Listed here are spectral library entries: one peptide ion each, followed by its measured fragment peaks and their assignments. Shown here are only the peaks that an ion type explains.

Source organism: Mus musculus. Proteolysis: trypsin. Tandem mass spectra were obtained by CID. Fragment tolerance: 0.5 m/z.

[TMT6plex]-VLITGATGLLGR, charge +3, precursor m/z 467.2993
232.1  55 = y2
345.2  39 = y3
392.8  45 = b6(2+)
434.3  37 = b7-H2O(2+)
443.3  161 = b7(2+)
458.3  40 = y4
459.4  14 = y4 iso1
461.3  999 = precursor-H2O(3+)
515.1  74 = y5
516.2  15 = y5 iso1
528.4  89 = b9(2+)
584.8  172 = b10(2+)
Chance of being right: 0.99